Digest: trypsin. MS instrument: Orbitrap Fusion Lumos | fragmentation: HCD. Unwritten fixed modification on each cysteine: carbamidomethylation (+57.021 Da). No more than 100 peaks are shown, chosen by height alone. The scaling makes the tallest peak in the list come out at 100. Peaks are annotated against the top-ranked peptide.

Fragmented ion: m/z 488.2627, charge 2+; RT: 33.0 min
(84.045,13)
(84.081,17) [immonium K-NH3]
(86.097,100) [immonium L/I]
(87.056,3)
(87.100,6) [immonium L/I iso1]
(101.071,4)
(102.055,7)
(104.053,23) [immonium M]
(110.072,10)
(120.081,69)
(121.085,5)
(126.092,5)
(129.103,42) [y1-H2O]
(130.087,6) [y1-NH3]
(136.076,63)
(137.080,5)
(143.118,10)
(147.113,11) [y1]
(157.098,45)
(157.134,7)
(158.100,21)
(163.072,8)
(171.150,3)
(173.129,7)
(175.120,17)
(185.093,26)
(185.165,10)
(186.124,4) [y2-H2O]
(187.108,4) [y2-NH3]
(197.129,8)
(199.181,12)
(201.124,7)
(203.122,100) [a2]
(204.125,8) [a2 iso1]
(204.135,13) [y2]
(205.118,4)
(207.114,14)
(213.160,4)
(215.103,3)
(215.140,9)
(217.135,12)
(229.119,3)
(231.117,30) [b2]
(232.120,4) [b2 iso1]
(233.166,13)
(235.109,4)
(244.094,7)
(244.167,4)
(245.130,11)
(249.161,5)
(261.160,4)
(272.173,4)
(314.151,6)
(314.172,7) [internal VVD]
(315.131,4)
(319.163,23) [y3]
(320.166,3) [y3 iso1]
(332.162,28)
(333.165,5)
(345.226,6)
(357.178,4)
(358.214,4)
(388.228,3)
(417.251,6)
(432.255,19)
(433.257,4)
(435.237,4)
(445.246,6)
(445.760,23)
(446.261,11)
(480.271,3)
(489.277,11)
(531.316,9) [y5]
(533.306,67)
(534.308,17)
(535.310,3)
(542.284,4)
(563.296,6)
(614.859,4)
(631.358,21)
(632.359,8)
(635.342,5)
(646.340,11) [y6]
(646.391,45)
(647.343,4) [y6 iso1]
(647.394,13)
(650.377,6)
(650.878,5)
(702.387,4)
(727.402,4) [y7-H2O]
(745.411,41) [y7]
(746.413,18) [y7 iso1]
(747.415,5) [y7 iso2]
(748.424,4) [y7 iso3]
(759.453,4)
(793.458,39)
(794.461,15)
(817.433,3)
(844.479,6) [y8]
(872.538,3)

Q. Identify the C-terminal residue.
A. K, lysine.

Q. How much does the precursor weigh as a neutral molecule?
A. The expression (m/z − 1.00728) × 2 evaluates to 974.511 Da.

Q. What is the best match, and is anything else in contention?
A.
#1 MVVDVLN(+0.98)GK, probability 99%

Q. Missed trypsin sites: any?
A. None present.

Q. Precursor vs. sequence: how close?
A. The error is +0.2 ppm relative to the theoretical m/z of 488.2626.

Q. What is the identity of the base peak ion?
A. For m/z 86.097, the assignment is immonium L/I: the immonium ion of leucine or isoleucine.

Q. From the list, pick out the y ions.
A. y1, y2, y3, y5, y6, y7 and y8.